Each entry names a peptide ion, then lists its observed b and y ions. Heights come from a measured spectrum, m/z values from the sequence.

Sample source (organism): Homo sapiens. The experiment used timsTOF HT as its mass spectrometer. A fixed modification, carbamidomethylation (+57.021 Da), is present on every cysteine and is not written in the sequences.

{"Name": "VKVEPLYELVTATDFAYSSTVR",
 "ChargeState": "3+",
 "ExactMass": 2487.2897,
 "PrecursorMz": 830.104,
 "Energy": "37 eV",
 "peaks": [[327.2391, 17, "b3"], [375.2350, 14, "y3"], [392.2034, 28, "y7^2"], [456.2816, 20, "b4"], [462.2671, 63, "y4"], [465.7376, 13, "y8^2"], [479.7658, 31, "b8^2"], [536.3079, 71, "b9^2"], [549.2991, 30, "y5"], [553.3344, 11, "b5"], [573.7749, 23, "y10^2"], [585.8421, 26, "b10^2"], [609.2935, 12, "y11^2"], [636.3659, 68, "b11^2"], [659.8173, 32, "y12^2"], [666.4185, 41, "b6"], [671.8845, 21, "b12^2"], [709.3515, 31, "y13^2"], [712.3624, 56, "y6"], [722.4083, 13, "b13^2"], [779.9218, 33, "b14^2"], [783.3995, 100, "y7"], [829.4818, 11, "b7"], [853.4560, 36, "b15^2"], [888.9745, 47, "b16^2"], [930.4680, 79, "y8"], [958.5244, 37, "b8"], [970.5062, 17, "b17^2"], [1014.0222, 30, "b18^2"], [1017.0150, 19, "y18^2"], [1045.4949, 20, "y9"], [1071.6085, 36, "b9"], [1146.5426, 42, "y10"], [1170.6769, 29, "b10"], [1217.5797, 16, "y11"], [1271.7246, 17, "b11"], [1318.6273, 15, "y12"]]}

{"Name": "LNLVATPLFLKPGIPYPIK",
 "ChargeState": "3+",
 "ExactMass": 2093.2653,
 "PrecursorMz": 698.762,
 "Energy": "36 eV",
 "peaks": [[228.1343, 25, "b2"], [260.1969, 15, "y2"], [309.1865, 15, "y5^2"], [341.2183, 27, "b3"], [357.2496, 80, "y3"], [440.2867, 20, "b4"], [442.7657, 20, "y8^2"], [506.8131, 8, "y9^2"], [511.3239, 12, "b5"], [520.3130, 13, "y4"], [563.3552, 10, "y10^2"], [612.3715, 12, "b6"], [617.3657, 35, "y5"], [636.8893, 28, "y11^2"], [682.9186, 16, "b13^2"], [693.4314, 13, "y12^2"], [730.4498, 33, "y6"], [741.9578, 53, "y13^2"], [787.4713, 22, "y7"], [792.4816, 45, "y14^2"], [828.0002, 80, "y15^2"], [869.5187, 23, "b16^2"], [877.5344, 58, "y16^2"], [884.5240, 100, "y8"], [934.0764, 52, "y17^2"], [969.5768, 9, "b9"], [974.5872, 18, "b18^2"], [991.0979, 19, "y18^2"], [1012.6190, 36, "y9"], [1125.7030, 45, "y10"], [1272.7715, 9, "y11"], [1385.8555, 12, "y12"], [1482.9083, 10, "y13"], [1583.9559, 9, "y14"], [1654.9930, 13, "y15"]]}

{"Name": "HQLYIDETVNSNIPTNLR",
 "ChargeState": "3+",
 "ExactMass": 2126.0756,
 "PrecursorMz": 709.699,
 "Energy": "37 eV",
 "peaks": [[266.1248, 7, "b2"], [271.6397, 1, "b4^2"], [288.2030, 2, "y2"], [300.6768, 3, "y5^2"], [328.1818, 1, "b5^2"], [357.2189, 1, "y6^2"], [379.2088, 6, "b3"], [385.6952, 1, "b6^2"], [402.2459, 3, "y3"], [450.2165, 5, "b7^2"], [457.7563, 1, "y8^2"], [500.7404, 4, "b8^2"], [503.2936, 9, "y4"], [514.7778, 1, "y9^2"], [542.2722, 13, "b4"], [550.2745, 1, "b9^2"], [564.3120, 1, "y10^2"], [600.3464, 100, "y5"], [607.2960, 1, "b10^2"], [614.8359, 1, "y11^2"], [650.8120, 8, "b11^2"], [655.3562, 9, "b5"], [679.3572, 1, "y12^2"], [707.8335, 2, "b12^2"], [713.4304, 12, "y6"], [764.3755, 1, "b13^2"], [770.3832, 13, "b6"], [793.4127, 1, "y14^2"], [812.9019, 1, "b14^2"], [827.4734, 11, "y7"], [863.4258, 1, "b15^2"], [899.4258, 19, "b7"], [914.5054, 17, "y8"], [920.4472, 1, "b16^2"], [976.9893, 1, "b17^2"], [995.5156, 1, "y17^2"], [1000.4734, 13, "b8"], [1028.5483, 6, "y9"], [1099.5419, 3, "b9"], [1127.6167, 2, "y10"], [1213.5848, 1, "b10"], [1228.6644, 1, "y11"], [1300.6168, 1, "b11"], [1357.7070, 1, "y12"], [1414.6598, 1, "b12"], [1472.7340, 1, "y13"], [1527.7438, 1, "b13"]]}

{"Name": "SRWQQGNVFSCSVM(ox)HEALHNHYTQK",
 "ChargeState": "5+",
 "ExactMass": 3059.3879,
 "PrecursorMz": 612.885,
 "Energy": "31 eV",
 "peaks": [[244.1404, 17, "b2"], [270.1448, 13, "y4^2"], [275.1714, 6, "y2"], [279.6428, 8, "b4^2"], [343.6721, 9, "b5^2"], [372.1828, 7, "b6^2"], [376.2191, 19, "y3"], [395.6957, 5, "y6^2"], [429.2043, 3, "b7^2"], [430.2197, 14, "b3"], [464.2252, 15, "y7^2"], [478.7385, 23, "b8^2"], [520.7672, 5, "y8^2"], [539.2824, 23, "y4"], [552.2727, 6, "b9^2"], [556.2858, 16, "y9^2"], [558.2783, 73, "b4"], [595.7887, 3, "b10^2"], [620.8071, 3, "y10^2"], [675.8040, 6, "b11^2"], [676.3413, 13, "y5"], [686.3369, 30, "b5"], [689.3365, 30, "y11^2"], [719.3201, 5, "b12^2"], [743.3583, 53, "b6"], [762.8542, 7, "y12^2"], [768.8542, 4, "b13^2"], [790.3842, 20, "y6"], [812.3884, 22, "y13^2"], [842.3719, 9, "b14^2"], [855.9045, 25, "y14^2"], [857.4012, 100, "b7"], [910.9014, 4, "b15^2"], [927.4431, 18, "y7"], [935.9198, 33, "y15^2"], [956.4697, 19, "b8"], [975.4227, 7, "b16^2"], [979.4358, 25, "y16^2"], [1010.9413, 4, "b17^2"], [1040.5272, 9, "y8"], [1052.9700, 17, "y17^2"], [1102.5043, 5, "y18^2"], [1103.5381, 3, "b9"], [1111.5643, 15, "y9"], [1159.5256, 4, "y19^2"], [1190.5702, 5, "b10"], [1240.6069, 4, "y10"], [1261.5637, 3, "b21^2"], [1377.6658, 5, "y11"], [1524.7012, 3, "y12"]]}

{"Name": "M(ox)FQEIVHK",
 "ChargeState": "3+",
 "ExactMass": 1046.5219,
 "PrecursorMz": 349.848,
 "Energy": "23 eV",
 "peaks": [[284.1717, 100, "y2"], [383.2401, 49, "y3"], [496.3242, 74, "y4"], [625.3668, 68, "y5"], [753.4254, 54, "y6"]]}

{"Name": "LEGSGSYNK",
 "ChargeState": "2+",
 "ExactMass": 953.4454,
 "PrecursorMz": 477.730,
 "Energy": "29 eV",
 "peaks": [[243.1339, 17, "b2"], [261.1557, 9, "y2"], [300.1554, 8, "b3"], [387.1874, 4, "b4"], [424.2191, 17, "y3"], [511.2511, 11, "y4"], [568.2725, 18, "y5"], [655.3046, 22, "y6"], [694.3043, 4, "b7"], [712.3260, 100, "y7"], [841.3687, 27, "y8"]]}

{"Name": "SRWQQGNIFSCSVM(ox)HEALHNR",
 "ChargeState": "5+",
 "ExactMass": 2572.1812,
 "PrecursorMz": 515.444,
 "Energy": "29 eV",
 "peaks": [[370.1959, 99, "y6^2"], [426.2208, 76, "y3"], [438.7254, 100, "y7^2"], [539.3049, 60, "y4"], [558.2783, 79, "b4"], [559.2805, 98, "b9^2"], [605.2933, 46, "y10^2"], [610.3420, 58, "y5"], [685.3086, 65, "y11^2"], [686.3369, 53, "b5"], [728.8246, 56, "y12^2"], [739.3846, 41, "y6"], [876.4435, 93, "y7"], [944.4330, 40, "y16^2"]]}